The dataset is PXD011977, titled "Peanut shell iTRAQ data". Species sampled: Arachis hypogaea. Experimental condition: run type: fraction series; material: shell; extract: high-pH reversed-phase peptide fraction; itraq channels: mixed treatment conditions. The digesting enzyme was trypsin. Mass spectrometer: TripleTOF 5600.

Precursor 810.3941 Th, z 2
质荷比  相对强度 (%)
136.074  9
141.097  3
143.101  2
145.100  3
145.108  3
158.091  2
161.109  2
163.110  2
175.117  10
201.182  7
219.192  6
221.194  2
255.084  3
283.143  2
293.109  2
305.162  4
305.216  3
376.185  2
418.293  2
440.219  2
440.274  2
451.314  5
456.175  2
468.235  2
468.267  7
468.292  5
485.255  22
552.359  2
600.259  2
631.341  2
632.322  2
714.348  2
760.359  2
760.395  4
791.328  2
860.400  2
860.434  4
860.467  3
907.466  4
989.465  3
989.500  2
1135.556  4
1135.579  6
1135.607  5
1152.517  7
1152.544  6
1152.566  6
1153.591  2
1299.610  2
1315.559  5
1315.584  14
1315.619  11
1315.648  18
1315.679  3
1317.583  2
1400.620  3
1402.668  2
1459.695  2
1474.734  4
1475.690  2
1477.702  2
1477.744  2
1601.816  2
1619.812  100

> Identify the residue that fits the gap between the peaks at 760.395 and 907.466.
Peak-to-peak difference 147.071; matches phenylalanine (F), residue mass 147.068.

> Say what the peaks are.
175.117 y1 +R
485.255 y3 +YF
860.434 y6 +FLD
989.465 y7 +E
1152.544 y8 +Y
468.267 b1 +(itraq8)-Y
631.341 b2 +Y
760.395 b3 +E
907.466 b4 +F
1135.556 b6 +LD
158.091 y1-NH3
305.162 y2-NH3
440.274 a1
1619.812 p
136.074 Y immonium
305.216 whole tag

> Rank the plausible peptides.
(itraq8)-YYEFLDYFR
Confidence: secure, 99%

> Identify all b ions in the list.
b1, b2, b3, b4 and b6.

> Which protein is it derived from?
Serine protease (Ahy_B09g099666, A0A444XVD8), residues 72 to 80; number of other genes with the same peptide: 2.

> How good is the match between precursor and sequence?
The calculated value is m/z 810.4060, and the resulting error is -14.7 ppm.